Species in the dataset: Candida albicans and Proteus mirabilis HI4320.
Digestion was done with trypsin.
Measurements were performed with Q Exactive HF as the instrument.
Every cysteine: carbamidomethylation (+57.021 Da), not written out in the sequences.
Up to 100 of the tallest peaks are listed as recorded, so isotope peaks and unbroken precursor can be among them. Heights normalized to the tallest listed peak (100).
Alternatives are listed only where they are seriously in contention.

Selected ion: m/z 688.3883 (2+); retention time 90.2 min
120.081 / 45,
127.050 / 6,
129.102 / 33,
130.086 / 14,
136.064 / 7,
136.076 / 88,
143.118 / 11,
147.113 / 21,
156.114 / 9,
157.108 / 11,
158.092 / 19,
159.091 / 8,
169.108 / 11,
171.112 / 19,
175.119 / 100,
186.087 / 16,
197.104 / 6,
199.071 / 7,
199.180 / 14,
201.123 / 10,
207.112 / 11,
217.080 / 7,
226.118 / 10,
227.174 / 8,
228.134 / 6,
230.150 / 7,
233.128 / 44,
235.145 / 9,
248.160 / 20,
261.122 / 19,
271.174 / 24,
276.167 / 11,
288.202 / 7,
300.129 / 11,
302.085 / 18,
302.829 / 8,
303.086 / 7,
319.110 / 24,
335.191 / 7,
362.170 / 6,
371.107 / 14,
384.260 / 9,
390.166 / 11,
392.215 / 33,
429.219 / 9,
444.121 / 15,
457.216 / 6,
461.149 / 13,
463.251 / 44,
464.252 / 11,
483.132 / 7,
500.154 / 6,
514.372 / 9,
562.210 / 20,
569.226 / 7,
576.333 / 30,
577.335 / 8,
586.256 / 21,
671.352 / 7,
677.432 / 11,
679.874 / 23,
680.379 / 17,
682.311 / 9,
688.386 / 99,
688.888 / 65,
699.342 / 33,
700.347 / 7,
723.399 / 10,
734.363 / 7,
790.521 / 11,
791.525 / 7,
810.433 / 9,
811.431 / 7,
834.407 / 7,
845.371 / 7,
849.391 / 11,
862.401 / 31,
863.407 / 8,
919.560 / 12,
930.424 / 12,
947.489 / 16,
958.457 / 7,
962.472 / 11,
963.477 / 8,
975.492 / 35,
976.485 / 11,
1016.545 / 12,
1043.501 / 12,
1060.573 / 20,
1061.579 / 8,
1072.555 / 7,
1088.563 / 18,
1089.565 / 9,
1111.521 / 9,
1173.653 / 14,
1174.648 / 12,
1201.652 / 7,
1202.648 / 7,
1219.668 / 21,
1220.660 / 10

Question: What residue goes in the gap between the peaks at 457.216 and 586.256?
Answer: Gap of 129.040 observed, consistent with residue mass 129.043 for glutamate (E).

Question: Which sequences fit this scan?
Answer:
1. RGNEEIYLLLR	99%

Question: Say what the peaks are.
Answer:
ion	m/z
imm Y	136.076
y1-18	157.108
y1-17	158.092
y1	175.119
b2-17	197.104
y2-17	271.174
y2	288.202
y3-17	384.260
a4	429.219
b4	457.216
y4	514.372
b5-17	569.226
b5	586.256
y5	677.432
p-17^2+	679.874
p-17^2+ isotope	680.379
b6-17	682.311
p^2+	688.386
p^2+ isotope	688.888
b6	699.342
b6 isotope	700.347
y6	790.521
y6 isotope	791.525
a7	834.407
b7-17	845.371
b7	862.401
b7 isotope	863.407
y7	919.560
a8	947.489
b8-17	958.457
b8	975.492
a9	1060.573
a9 isotope	1061.579
b9	1088.563
b9 isotope	1089.565
b10	1201.652
b10 isotope	1202.648
y10	1219.668
Probable co-eluting peptide: ANNLLDEISETR [z=2] - b2 186.087, y2 276.167, b3 300.129, y6 734.363, y7 849.391, y8 962.472